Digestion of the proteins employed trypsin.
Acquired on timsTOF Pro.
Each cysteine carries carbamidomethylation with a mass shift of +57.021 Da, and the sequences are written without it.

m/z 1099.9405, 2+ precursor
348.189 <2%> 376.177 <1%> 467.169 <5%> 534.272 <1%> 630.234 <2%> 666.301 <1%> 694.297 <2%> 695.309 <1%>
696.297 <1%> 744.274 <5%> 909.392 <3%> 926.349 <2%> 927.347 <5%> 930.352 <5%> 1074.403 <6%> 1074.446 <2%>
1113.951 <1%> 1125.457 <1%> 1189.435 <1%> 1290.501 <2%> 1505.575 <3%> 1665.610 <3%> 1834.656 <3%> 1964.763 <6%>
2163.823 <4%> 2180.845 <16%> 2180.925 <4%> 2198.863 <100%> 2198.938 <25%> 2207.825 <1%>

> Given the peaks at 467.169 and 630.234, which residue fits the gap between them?
The gap equals 163.065 and corresponds to tyrosine (Y), which has a residue mass of 163.063.

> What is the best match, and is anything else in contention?
AYLWCNTTDGSWNYCCK, confident

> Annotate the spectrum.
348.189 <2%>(b3) 376.177 <1%>(unknown) 467.169 <5%>(y3) 534.272 <1%>(b4) 630.234 <2%>(y4) 666.301 <1%>(a5) 694.297 <2%>(b5) 695.309 <1%>(unknown)
696.297 <1%>(unknown) 744.274 <5%>(y5) 909.392 <3%>(b7) 926.349 <2%>(y14++) 927.347 <5%>(unknown) 930.352 <5%>(y6) 1074.403 <6%>(y8) 1074.446 <2%>(unknown)
1113.951 <1%>(unknown) 1125.457 <1%>(b9) 1189.435 <1%>(y9) 1290.501 <2%>(y10) 1505.575 <3%>(y12) 1665.610 <3%>(y13) 1834.656 <3%>(y14-NH3) 1964.763 <6%>(y15)
2163.823 <4%>(unknown) 2180.845 <16%>(unknown) 2180.925 <4%>(unknown) 2198.863 <100%>(precursor) 2198.938 <25%>(unknown) 2207.825 <1%>(unknown)

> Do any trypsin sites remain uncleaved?
Zero missed sites.

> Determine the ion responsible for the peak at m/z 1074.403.
You are looking at y8 at m/z 1074.403, which corresponds to the last 8 residues (GSWNYCCK), charge 1+.

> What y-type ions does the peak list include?
y3, y4, y5, y6, y8, y9, y10, y12, y13, y14 and y15.

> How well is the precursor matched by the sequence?
Calculated m/z: 1099.9401; error: +0.4 ppm.